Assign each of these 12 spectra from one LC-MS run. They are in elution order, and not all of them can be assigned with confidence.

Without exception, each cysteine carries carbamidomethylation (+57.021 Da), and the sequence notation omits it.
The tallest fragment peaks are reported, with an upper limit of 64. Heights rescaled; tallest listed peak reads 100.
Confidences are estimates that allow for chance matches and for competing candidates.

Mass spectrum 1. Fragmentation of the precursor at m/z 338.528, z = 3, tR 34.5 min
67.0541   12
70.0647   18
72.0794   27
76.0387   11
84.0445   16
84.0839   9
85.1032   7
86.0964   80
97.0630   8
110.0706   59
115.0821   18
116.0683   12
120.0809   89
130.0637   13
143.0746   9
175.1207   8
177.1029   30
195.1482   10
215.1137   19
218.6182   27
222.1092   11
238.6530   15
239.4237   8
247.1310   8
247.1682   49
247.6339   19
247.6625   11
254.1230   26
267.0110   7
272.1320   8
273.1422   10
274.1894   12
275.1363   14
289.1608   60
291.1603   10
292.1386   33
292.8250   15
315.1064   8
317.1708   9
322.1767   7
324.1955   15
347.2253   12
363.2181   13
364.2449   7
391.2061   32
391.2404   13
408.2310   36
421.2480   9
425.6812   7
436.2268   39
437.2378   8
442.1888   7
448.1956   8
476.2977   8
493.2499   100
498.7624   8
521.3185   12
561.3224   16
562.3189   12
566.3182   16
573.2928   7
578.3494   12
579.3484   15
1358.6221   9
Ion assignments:
| m/z | ion |
|---|---|
| 175.1207 | y1+ +R |
| 289.1608 | y3+ +GG |
| 436.2268 | y4+ +F |
| 218.6182 | y4++ |
| 493.2499 | y5+ +G |
| 247.1310 | y5++ |
| 408.2310 | b3+ +HK(carb)V |
| 521.3185 | b4+ +I |
| 578.3494 | b5+ +G |
| 215.1137 | y2-NH3+ |
| 272.1320 | y3-NH3+ |
| 291.1603 | b2-H2O+ |
| 292.1386 | b2-NH3+ |
| 391.2061 | b3-NH3+ |
| 561.3224 | b5-NH3+ |
| 72.0794 | imm. V |
| 86.0964 | imm. L/I |
| 110.0706 | imm. H |
| 120.0809 | imm. F |
Top candidate: HK(carb)VIGFGGR 75%; else (carb)-HKVIGFGGR 15%
The fragments leave the site open.

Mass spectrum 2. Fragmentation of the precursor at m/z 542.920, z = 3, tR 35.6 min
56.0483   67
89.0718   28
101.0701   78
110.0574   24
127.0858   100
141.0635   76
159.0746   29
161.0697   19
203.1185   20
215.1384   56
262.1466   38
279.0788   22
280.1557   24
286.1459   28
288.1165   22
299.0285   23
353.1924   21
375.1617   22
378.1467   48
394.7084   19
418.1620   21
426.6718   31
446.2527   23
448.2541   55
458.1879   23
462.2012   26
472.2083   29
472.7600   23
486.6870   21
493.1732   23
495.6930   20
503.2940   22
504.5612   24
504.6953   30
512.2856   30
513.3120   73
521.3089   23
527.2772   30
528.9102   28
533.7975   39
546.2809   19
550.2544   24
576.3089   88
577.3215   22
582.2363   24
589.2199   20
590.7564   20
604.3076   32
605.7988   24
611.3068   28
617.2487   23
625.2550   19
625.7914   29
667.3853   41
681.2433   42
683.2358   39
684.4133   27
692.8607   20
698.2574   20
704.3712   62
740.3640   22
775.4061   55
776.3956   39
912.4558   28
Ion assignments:
| m/z | ion |
|---|---|
| 262.1466 | y2+ +SR |
| 448.2541 | y4+ +SV |
| 576.3089 | y5+ +Q |
| 704.3712 | y6+ +Q |
| 775.4061 | y7+ +A |
| 740.3640 | y13++ |
| 279.0788 | b2+ +M(ox)M |
| 378.1467 | b3+ +V |
| 493.1732 | b4+ +D |
| 681.2433 | b6+ +GM |
| 426.6718 | b7++ +K(carb) |
| 462.2012 | b8++ +A |
| 418.1620 | b7-NH3++ |
| 625.2550 | b11-NH3++ |
| 101.0701 | imm. Q |
Top candidate: M(ox)MVDGMK(carb)AQQSVSR 65%; else MM(ox)VDGMK(carb)AQQSVSR 25%; else something unlisted 10%
The fragments leave the site open.

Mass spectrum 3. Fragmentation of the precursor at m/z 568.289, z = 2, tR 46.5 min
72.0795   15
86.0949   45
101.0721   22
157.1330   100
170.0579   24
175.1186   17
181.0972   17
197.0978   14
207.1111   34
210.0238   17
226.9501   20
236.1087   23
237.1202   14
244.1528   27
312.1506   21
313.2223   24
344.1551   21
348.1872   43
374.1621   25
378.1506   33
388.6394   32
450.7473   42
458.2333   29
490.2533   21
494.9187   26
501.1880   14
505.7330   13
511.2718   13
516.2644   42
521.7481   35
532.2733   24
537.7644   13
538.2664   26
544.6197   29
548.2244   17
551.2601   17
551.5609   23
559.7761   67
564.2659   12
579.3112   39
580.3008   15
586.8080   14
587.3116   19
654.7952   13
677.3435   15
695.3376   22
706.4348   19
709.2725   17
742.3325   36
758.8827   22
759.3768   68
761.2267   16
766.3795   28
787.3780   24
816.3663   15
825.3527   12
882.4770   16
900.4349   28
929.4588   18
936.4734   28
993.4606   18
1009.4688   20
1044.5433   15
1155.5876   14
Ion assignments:
| m/z | ion |
|---|---|
| 175.1186 | y1+ +R |
| 458.2333 | y4+ +PEG |
| 450.7473 | y8++ |
| 532.2733 | y9++ +Y |
| 348.1872 | b3+ +AYL |
| 564.2659 | b5+ +DT |
| 677.3435 | b6+ +I |
| 344.1551 | y3-NH3+ |
| 882.4770 | y8-H2O+ |
| 207.1111 | a2+ |
| 86.0949 | imm. L/I |
Top candidate: AYLDTIPEGR with an M+1 precursor 90%
Share of listed intensity explained: 19%
Bond coverage: 6 of 9
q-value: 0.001

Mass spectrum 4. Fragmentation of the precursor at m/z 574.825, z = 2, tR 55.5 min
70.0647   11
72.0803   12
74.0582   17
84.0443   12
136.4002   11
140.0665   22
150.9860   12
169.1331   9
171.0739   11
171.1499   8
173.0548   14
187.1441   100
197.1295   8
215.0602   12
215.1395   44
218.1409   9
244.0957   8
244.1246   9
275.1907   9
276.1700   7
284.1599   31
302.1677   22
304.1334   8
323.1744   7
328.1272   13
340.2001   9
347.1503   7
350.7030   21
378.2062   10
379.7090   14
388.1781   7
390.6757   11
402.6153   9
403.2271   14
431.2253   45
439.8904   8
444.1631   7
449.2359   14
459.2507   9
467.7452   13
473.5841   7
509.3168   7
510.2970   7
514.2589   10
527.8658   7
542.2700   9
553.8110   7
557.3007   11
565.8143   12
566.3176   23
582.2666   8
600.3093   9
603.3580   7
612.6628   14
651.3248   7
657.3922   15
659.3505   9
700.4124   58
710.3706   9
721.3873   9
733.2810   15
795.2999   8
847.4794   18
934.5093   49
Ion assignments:
| m/z | ion |
|---|---|
| 603.3580 | y5+ |
| 700.4124 | y6+ +P |
| 350.7030 | y6++ |
| 847.4794 | y7+ +F |
| 934.5093 | y8+ +S |
| 215.1395 | b2+ +TL |
| 302.1677 | b3+ +S |
| 449.2359 | b4+ +F |
| 459.2507 | y8-NH3++ |
| 197.1295 | b2-H2O+ |
| 284.1599 | b3-H2O+ |
| 431.2253 | b4-H2O+ |
| 187.1441 | a2+ |
| 565.8143 | prec-H2O++ |
| 566.3176 | prec-NH3++ |
| 70.0647 | imm. P |
| 72.0803 | imm. V |
Top candidate: TLSFPTGK(carb)VR 40%; else something unlisted 60%

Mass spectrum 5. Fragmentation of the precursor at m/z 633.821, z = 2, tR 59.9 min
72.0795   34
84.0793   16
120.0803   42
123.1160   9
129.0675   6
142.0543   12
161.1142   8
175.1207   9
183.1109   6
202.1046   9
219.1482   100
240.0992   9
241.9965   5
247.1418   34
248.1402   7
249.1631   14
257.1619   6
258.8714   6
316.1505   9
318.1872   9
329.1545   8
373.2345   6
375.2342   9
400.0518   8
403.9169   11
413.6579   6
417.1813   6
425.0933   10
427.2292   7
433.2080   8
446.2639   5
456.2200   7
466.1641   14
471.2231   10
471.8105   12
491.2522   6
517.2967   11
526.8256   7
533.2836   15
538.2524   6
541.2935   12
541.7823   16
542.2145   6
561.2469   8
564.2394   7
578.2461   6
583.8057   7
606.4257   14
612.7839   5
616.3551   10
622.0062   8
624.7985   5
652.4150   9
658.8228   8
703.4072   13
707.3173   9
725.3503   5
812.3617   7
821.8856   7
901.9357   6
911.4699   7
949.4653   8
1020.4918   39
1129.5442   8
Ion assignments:
| m/z | ion |
|---|---|
| 517.2967 | y4+ |
| 616.3551 | y5+ +V |
| 703.4072 | y6+ +S |
| 949.4653 | y8+ +DM |
| 1020.4918 | y9+ +A |
| 247.1418 | b2+ +FV |
| 318.1872 | b3+ +A |
| 433.2080 | b4+ +D |
| 564.2394 | b5+ +M |
| 219.1482 | a2+ |
| 316.1505 | internal SVE |
| 417.1813 | internal VADM |
| 72.0795 | imm. V |
| 84.0793 | imm. K-NH3 |
| 120.0803 | imm. F |
Top candidate: FVADMSVEQLK 95%
Share of listed intensity explained: 46%
Bond coverage: 6 of 10
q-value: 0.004

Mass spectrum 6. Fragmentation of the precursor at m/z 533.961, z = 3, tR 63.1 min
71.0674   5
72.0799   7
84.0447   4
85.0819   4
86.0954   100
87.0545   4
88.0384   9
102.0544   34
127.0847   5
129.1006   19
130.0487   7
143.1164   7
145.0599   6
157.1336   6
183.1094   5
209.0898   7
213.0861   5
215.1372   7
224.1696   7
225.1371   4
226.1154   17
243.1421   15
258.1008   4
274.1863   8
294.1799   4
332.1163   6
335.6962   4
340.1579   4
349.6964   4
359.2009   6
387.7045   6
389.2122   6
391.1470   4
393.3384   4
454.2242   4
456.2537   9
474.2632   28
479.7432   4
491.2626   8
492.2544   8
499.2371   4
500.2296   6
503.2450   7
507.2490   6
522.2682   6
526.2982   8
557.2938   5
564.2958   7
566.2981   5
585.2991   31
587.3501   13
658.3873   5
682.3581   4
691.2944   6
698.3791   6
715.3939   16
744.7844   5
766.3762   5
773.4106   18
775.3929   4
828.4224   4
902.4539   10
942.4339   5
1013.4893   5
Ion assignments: no assignments
Top candidate: none found

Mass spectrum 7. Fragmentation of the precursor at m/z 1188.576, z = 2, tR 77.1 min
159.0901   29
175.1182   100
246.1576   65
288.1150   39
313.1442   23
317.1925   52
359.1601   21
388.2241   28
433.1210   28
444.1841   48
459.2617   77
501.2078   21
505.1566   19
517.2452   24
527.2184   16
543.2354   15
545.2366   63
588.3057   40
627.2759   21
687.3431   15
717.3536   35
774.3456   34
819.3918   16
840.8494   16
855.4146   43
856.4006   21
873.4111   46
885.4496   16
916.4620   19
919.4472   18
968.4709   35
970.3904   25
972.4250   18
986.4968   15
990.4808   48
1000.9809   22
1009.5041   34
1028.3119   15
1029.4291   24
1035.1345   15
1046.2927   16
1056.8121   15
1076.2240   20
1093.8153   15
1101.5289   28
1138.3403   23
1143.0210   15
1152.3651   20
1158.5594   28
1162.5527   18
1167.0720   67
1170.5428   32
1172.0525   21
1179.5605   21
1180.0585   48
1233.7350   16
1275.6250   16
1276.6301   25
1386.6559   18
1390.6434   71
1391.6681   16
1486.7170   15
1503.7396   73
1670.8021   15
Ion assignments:
| m/z | ion |
|---|---|
| 175.1182 | y1+ +R |
| 246.1576 | y2+ +A |
| 317.1925 | y3+ +A |
| 388.2241 | y4+ +A |
| 459.2617 | y5+ +A |
| 588.3057 | y6+ +E |
| 717.3536 | y7+ +E |
| 919.4472 | y9+ +TT |
| 990.4808 | y10+ +A |
| 1275.6250 | y12+ +NK(carb) |
| 1390.6434 | y13+ +D |
| 1503.7396 | y14+ +L |
| 916.4620 | y17++ +QTV |
| 1009.5041 | y18++ +W |
| 288.1150 | b3+ +ATD |
| 359.1601 | b4+ +A |
| 545.2366 | b5+ +W |
| 774.3456 | b7+ +QT |
| 873.4111 | b8+ +V |
| 986.4968 | b9+ +L |
| 1101.5289 | b10+ +D |
| 1386.6559 | b12+ +NK(carb) |
| 1486.7170 | y14-NH3+ |
| 1000.9809 | y18-NH3++ |
| 527.2184 | b5-H2O+ |
| 855.4146 | b8-H2O+ |
| 856.4006 | b8-NH3+ |
| 968.4709 | b9-H2O+ |
| 1179.5605 | prec-H2O++ |
| 1180.0585 | prec-NH3++ |
| 501.2078 | internal DAWQ |
| 159.0901 | imm. W |
Top candidate: ATDAWQTVLDNK(carb)ATTEEAAAAR 85%; else something unlisted 15%
Share of listed intensity explained: 63%
Bond coverage: 16 of 21
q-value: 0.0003

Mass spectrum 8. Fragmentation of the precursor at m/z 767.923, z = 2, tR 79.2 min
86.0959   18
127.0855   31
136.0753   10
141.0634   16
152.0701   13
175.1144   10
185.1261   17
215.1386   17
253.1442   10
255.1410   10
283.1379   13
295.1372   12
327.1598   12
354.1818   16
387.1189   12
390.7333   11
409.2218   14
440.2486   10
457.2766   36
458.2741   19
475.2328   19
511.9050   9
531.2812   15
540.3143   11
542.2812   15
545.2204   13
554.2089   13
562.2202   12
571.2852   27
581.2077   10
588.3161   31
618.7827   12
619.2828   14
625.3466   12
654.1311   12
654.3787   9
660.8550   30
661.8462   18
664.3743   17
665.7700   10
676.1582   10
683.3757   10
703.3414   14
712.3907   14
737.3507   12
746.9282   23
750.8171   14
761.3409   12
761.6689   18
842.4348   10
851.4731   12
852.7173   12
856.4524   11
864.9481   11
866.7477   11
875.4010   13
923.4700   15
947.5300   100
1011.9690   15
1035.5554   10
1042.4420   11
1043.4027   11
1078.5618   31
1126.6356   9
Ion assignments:
| m/z | ion |
|---|---|
| 409.2218 | y3+ +YAR |
| 664.3743 | y6+ +LAA |
| 947.5300 | y9+ +PSV |
| 1078.5618 | y10+ +M |
| 625.3466 | y11++ +K(carb) |
| 660.8550 | y12++ +A |
| 215.1386 | b2+ +IT |
| 457.2766 | b4+ +AK(carb) |
| 588.3161 | b5+ +M |
| 1126.6356 | b11+ |
| 531.2812 | y10-NH3++ |
| 440.2486 | b4-NH3+ |
| 571.2852 | b5-NH3+ |
| 475.2328 | internal TAK(carb)M |
| 86.0959 | imm. L/I |
| 136.0753 | imm. Y |
Top candidate: ITAK(carb)MPSVLAAYAR 40%; else something unlisted 60%

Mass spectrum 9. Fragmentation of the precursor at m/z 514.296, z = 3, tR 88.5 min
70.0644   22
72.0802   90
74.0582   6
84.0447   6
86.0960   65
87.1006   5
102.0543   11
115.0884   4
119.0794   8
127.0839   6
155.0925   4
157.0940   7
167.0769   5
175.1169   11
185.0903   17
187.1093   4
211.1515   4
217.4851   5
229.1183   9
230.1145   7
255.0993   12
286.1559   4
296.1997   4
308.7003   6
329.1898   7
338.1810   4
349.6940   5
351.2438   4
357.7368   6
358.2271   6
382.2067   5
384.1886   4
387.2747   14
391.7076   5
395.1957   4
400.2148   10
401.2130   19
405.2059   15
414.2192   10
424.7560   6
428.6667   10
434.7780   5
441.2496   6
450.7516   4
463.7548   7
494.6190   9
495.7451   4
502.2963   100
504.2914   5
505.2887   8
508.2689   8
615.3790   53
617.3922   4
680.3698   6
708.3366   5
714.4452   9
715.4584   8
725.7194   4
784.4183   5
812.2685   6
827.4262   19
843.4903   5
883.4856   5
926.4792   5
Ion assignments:
| m/z | ion |
|---|---|
| 175.1169 | y1+ +R |
| 387.2747 | y3+ +LV |
| 502.2963 | y4+ +D |
| 615.3790 | y5+ +L |
| 714.4452 | y6+ +V |
| 843.4903 | y7+ +E |
| 230.1145 | b2+ +TQ |
| 401.2130 | b3+ +K(carb) |
| 349.6940 | b6++ +LPS |
| 827.4262 | b7+ +E |
| 414.2192 | b7++ |
| 926.4792 | b8+ +V |
| 463.7548 | b8++ |
| 505.2887 | y9-H2O++ |
| 384.1886 | b3-NH3+ |
| 680.3698 | b6-H2O+ |
| 405.2059 | b7-H2O++ |
| 185.0903 | internal PS |
| 229.1183 | internal EV |
| 70.0644 | imm. P |
| 72.0802 | imm. V |
| 84.0447 | imm. E-H2O |
| 86.0960 | imm. L/I |
| 102.0543 | imm. E |
| 87.1006 | imm. L/I isotope |
Top candidate: TQK(carb)LPSEVLDLVR 65%; else (carb)-TQKLPSEVLDLVR 20%; else something unlisted 15%
The fragments leave the site open.

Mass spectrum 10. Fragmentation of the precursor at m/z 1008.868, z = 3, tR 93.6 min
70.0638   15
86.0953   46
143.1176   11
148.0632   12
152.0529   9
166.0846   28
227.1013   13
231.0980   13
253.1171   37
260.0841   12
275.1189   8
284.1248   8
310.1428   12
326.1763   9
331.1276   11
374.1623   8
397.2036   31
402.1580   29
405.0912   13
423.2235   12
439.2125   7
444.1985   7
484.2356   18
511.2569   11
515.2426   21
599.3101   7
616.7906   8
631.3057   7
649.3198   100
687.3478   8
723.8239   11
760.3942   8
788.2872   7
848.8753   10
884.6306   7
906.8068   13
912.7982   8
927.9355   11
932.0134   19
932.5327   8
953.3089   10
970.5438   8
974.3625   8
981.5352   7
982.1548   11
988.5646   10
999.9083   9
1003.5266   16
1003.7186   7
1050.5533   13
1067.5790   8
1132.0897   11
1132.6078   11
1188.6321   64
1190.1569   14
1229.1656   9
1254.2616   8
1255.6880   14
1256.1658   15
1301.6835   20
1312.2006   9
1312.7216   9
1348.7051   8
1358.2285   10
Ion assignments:
| m/z | ion |
|---|---|
| 166.0846 | y1+ +F |
| 253.1171 | y2+ +S |
| 310.1428 | y3+ +G |
| 423.2235 | y4+ +L |
| 649.3198 | y6+ +PE |
| 1255.6880 | y23++ |
| 1312.2006 | y24++ +I |
| 260.0841 | b3+ +SGD |
| 331.1276 | b4+ +A |
| 402.1580 | b5+ +A |
| 515.2426 | b6+ +I |
| 970.5438 | b10+ |
| 1067.5790 | b11+ +P |
| 932.0134 | b18++ |
| 1132.0897 | b22++ |
| 1188.6321 | b23++ +I |
| 1301.6835 | b25++ +PE |
| 1358.2285 | b26++ +L |
| 631.3057 | y6-H2O+ |
| 1050.5533 | b11-NH3+ |
| 374.1623 | a5+ |
| 227.1013 | internal EP |
| 397.2036 | internal PELG |
| 484.2356 | internal PELGS |
| 70.0638 | imm. P |
| 86.0953 | imm. L/I |
Top candidate: SGDAAIVTVRPQKPLSIEPSSEIPELGSF 90%
Share of listed intensity explained: 61%
Bond coverage: 13 of 28
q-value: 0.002

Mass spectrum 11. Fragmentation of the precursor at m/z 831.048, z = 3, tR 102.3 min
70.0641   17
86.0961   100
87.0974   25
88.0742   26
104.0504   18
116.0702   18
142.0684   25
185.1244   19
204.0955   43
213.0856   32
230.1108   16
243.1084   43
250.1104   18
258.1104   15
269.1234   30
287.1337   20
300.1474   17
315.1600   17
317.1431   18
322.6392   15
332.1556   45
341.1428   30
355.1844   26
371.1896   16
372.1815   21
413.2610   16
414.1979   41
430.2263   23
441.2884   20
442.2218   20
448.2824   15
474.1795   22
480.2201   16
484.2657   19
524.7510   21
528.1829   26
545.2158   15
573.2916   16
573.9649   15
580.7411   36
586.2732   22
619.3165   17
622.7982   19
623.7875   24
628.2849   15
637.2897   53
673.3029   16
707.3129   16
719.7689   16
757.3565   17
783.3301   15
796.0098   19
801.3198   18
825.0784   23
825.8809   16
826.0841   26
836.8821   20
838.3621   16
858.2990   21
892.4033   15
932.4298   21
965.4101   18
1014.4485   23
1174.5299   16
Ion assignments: no assignments
Top candidate: no confident match

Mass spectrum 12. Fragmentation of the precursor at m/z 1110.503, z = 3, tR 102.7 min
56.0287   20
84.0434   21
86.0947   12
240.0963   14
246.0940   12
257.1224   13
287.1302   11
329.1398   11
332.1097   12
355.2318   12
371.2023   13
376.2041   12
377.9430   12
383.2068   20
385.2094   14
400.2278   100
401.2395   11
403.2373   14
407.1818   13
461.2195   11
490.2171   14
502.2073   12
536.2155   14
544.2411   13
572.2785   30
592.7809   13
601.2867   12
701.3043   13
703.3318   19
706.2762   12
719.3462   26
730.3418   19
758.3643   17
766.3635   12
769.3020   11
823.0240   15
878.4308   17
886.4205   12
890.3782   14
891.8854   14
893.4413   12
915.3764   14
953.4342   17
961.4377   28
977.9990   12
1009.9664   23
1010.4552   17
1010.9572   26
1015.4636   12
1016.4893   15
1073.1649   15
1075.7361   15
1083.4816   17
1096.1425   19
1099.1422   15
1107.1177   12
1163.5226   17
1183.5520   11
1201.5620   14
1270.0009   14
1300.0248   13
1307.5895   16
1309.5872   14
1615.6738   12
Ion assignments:
| m/z | ion |
|---|---|
| 400.2278 | y3+ +PQR |
| 572.2785 | y5+ +GD |
| 719.3462 | y6+ +F |
| 961.4377 | y9+ +GNA |
| 1309.5872 | y12+ +FSN |
| 758.3643 | b7+ |
| 886.4205 | b8+ +Q |
| 1015.4636 | b9+ +E |
| 1201.5620 | b11+ +SV |
| 891.8854 | y16-NH3++ |
| 1183.5520 | b11-H2O+ |
| 84.0434 | imm. E-H2O |
| 86.0947 | imm. L/I |
Top candidate: LTETGQQQESVQEAMMN(deam)IFSNGNAFGDPQR with an M+1 precursor 45%; else LTETGQQQESVQEAMMNIFSNGNAFGDPQR with an M+2 precursor 20%; else LTETGQQQESVQ(deam)EAMMNIFSNGNAFGDPQR with an M+1 precursor 15%; else LTETGQQQESVQEAMMNIFSN(deam)GNAFGDPQR with an M+1 precursor 5%
Either deamidation, or the instrument picked a heavier isotope.

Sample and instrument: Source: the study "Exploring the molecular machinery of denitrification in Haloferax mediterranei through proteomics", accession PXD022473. Sample source (organism): Haloferax mediterranei ATCC 33500. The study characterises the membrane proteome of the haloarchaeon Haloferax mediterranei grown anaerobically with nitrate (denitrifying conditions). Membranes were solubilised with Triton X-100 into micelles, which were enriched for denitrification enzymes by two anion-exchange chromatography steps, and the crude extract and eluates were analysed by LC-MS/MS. Sample details: strain: R-4 (ATCC 33500); material: membrane fraction (detergent micelles); genotype: wild type; treatment: anaerobic with 50 mM nitrate (denitrifying); time: 6 days anaerobic incubation; medium: 20% salt water with 0.5% yeast extract; extract: Triton X-100 solubilised membrane proteins; method: reversed-phase peptide LC, positive ESI QTOF, Auto MS/MS. Proteins were proteolysed with trypsin. The fragmentation method was CID.